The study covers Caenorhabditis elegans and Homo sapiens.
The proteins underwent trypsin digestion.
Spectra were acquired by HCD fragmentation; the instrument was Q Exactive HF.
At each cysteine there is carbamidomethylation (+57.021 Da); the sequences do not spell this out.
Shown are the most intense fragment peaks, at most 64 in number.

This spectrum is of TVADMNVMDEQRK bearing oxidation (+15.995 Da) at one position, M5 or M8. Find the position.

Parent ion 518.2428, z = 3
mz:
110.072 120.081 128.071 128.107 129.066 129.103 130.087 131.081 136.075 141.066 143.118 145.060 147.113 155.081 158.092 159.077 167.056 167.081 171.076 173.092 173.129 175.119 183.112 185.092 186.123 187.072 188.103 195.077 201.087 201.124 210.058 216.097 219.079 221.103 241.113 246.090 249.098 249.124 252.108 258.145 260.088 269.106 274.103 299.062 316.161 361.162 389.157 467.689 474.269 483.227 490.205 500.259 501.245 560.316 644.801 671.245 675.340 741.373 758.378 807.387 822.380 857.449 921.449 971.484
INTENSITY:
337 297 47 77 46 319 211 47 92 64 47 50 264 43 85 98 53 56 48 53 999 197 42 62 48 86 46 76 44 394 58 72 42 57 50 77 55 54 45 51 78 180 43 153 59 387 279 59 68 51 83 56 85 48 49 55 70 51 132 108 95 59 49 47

Compatible with y6 at 822.380 and y7 at 921.449: M8. Not compatible: M5. Modified at M8: TVADMNVM(ox)DEQRK.

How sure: 99%
Assigned peaks:
mz,ion
129.10,y1-H2O
130.09,y1-NH3
147.11,y1
173.13,a2
183.11,b2-H2O
201.12,b2
560.32,y4
675.34,y5
758.38,y6-CH4SO
822.38,y6
857.45,y7-CH4SO
921.45,y7